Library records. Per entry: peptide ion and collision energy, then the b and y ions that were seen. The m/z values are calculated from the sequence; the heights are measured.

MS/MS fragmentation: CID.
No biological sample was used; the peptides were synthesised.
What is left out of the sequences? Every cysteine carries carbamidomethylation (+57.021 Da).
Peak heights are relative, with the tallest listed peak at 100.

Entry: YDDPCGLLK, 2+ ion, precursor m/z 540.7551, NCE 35
260.197 11 y2
279.098 40 b2
295.670 1 y5++
344.197 3 y6++
373.281 2 y3
394.124 47 b3
401.710 13 y7++
430.302 7 y4
491.177 1 b4
590.333 4 y5
651.208 4 b5
687.386 79 y6
708.229 1 b6
802.413 100 y7
821.313 13 b7
917.440 17 y8
934.398 13 b8

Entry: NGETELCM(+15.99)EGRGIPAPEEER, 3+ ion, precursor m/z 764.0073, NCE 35
301.114 1 b3
304.162 1 y2
330.153 1 y5++
402.162 1 b4
414.198 12 y7++
433.204 1 y3
499.251 1 y9++
531.205 1 b5
562.247 1 y4
605.812 1 y11++
644.289 2 b6
647.264 5 b11++
659.299 7 y5
670.334 1 y12++
675.774 21 b12++
730.337 2 y6
732.316 82 b13++
743.851 1 y13++
780.843 1 b14++
804.319 1 b7
816.361 1 b15++
823.867 2 y14++
827.389 100 y7
880.409 2 y15++
929.409 1 b17++
940.473 1 y8
944.930 3 y16++
951.355 1 b8
993.930 1 b18++
995.454 10 y17++
997.495 2 y9
1058.452 1 b19++
1059.975 1 y18++
1080.397 1 b9
1088.486 1 y19++
1137.419 1 b10
1153.596 1 y10
1210.617 1 y11
1293.520 1 b11
1350.541 1 b12
1463.625 5 b13

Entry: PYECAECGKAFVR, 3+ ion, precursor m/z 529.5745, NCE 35
175.119 1 y1
211.132 1 y3++
261.123 8 b2
274.187 1 y2
310.698 1 y5++
339.208 1 y6++
390.166 5 b3
419.224 12 y7++
421.256 4 y3
483.745 3 y8++
492.293 9 y4
519.263 6 y9++
548.215 1 b9++
550.197 2 b4
583.734 1 b10++
599.279 33 y10++
620.388 2 y5
621.234 3 b5
657.268 1 b11++
663.800 100 y11++
677.409 4 y6
706.802 1 b12++
745.332 49 y12++
750.276 5 b6
837.440 3 y7
910.307 1 b7
966.483 2 y8
967.328 1 b8
1037.520 1 y9
1095.423 1 b9
1166.460 1 b10
1197.550 1 y10
1313.529 1 b11

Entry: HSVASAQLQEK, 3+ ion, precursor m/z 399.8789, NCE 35
113.053 1 b2++
138.581 1 y2++
147.113 6 y1
198.106 2 b4++
225.098 2 b2
241.622 5 b5++
259.153 17 y4++
276.155 19 y2
277.140 38 b6++
323.182 41 y5++
341.169 56 b7++
358.701 20 y6++
395.204 2 b4
397.711 1 b8++
404.214 9 y3
461.741 13 b9++
482.236 32 b5
487.269 2 y9++
517.298 100 y4
526.262 23 b10++
530.785 1 y10++
553.273 34 b6
645.357 49 y5
681.331 36 b7
716.394 3 y6
794.416 1 b8
803.426 1 y7
922.474 1 b9
973.531 1 y9

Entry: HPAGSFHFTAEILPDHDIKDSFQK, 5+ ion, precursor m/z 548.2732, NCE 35
182.092 1 b4++
235.119 4 b2
245.450 1 b7+++
251.469 1 y6+++
255.140 1 y4++
275.171 1 y2
289.164 1 y7+++
294.473 1 b8+++
299.143 1 b6++
306.156 1 b3
312.653 1 y5++
327.506 1 y8+++
328.156 1 b9+++
351.835 1 b10+++
363.178 1 b4
367.672 3 b7++
373.193 2 y9+++
376.701 1 y6++
394.849 1 b11+++
422.240 1 y3
432.544 2 b12+++
433.243 38 y7++
441.206 2 b8++
443.886 33 y11+++
450.210 1 b5
470.238 8 b13+++
481.581 8 y12+++
491.730 3 b9++
502.589 2 b14+++
509.272 3 y4
519.275 5 y13+++
527.249 6 b10++
540.932 1 b15+++
559.285 7 y9++
562.290 1 y14+++
585.969 1 y15+++
586.618 1 b16+++
591.770 33 b11++
597.278 1 b6
616.799 2 y10++
624.299 4 y5
624.960 41 b17+++
648.312 100 b12++
662.655 1 b18+++
665.325 94 y11++
668.674 2 y17+++
704.854 13 b13++
705.353 13 b19+++
714.360 2 y18+++
721.867 12 y12++
734.337 1 b7
743.696 1 b20+++
752.394 1 y6
753.380 1 b14++
763.383 1 y19+++
772.706 1 b21+++
778.409 3 y13++
792.394 1 y20+++
810.894 1 b15++
811.401 1 y21+++
842.931 1 y14++
864.415 1 b23+++
865.478 1 y7
867.431 1 y23+++
878.449 1 y15++
879.423 1 b16++
881.405 1 b8
980.505 1 y8
982.453 1 b9
993.479 1 b18++
1117.564 1 y9
1158.556 1 b21++
1182.533 1 b11
1232.591 1 y10
1295.617 1 b12

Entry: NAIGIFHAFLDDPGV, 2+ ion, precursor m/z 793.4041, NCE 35
272.160 45 y3
299.171 6 b3
356.193 3 b4
377.206 1 b7++
387.187 28 y4
469.277 4 b5
486.259 1 b9++
502.214 9 y5
542.801 1 b10++
559.269 1 y10++
600.314 1 b11++
615.298 25 y6
616.345 6 b6
644.322 1 y12++
657.828 9 b12++
700.864 17 y13++
706.354 12 b13++
734.865 23 b14++
736.383 4 y14++
753.404 6 b7
762.367 14 y7
824.441 7 b8
833.404 3 y8
970.463 6 y9
971.510 44 b9
1084.594 47 b10
1117.531 16 y10
1199.621 60 b11
1230.615 3 y11
1287.637 23 y12
1314.648 100 b12
1400.721 2 y13
1411.700 1 b13
1468.722 1 b14
1471.758 1 y14